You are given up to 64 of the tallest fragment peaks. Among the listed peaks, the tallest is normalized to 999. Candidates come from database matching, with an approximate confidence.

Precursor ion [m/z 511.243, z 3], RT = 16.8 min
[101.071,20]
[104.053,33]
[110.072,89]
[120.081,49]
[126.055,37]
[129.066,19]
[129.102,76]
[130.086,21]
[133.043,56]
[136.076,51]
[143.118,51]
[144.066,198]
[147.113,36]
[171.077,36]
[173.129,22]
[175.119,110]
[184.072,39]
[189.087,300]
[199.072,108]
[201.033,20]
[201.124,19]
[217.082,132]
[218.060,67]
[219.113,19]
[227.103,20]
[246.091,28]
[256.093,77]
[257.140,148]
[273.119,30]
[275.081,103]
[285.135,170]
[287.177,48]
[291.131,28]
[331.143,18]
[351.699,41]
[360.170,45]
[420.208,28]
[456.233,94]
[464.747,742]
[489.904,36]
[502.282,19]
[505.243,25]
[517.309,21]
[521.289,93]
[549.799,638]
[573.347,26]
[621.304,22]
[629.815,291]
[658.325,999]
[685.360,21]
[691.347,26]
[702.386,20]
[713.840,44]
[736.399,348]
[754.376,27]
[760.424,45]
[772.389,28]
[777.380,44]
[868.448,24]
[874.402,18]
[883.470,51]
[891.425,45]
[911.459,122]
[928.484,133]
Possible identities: {"DTGC[Carbamidomethyl]GIPEEIRER": "50%", "DTGC[Carbamidomethyl]GIPEELRER": "50%"}
Explained peaks (best match): 658.325 [y11^2+], 464.747 [y7^2+], 549.799 [y9^2+], 189.087 [a2], 629.815 [y10^2+], 928.484 [y7], 217.082 [b2], 911.459 [y7-17], 175.119 [y1], 199.072 [b2-18], 275.081 [int(GC[Carbamidomethyl]G)], 456.233 [y7-17^2+], 521.289 [y8^2+], 256.093 [b3-18], 218.060 [int(GC[Carbamidomethyl])], 133.043 [immonium C(cam)], 287.177 [y4^2+], 351.699 [y5^2+], 754.376 [int(PEEIRE)], 573.347 [y4], 505.243 [precursor-18^3+], 621.304 [y10-17^2+], 685.360 [y5-17], 227.103 [int(PE)], 702.386 [y5], 331.143 [int(C[Carbamidomethyl]GI)]

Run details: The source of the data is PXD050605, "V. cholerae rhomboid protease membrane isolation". Organism: Vibrio cholerae O1 biovar El Tor str. N16961. Recorded for this sample: strain: N16961; material: membrane fraction; fraction: gel band 10. The peptides result from digestion with trypsin. The data come from Orbitrap Fusion Lumos.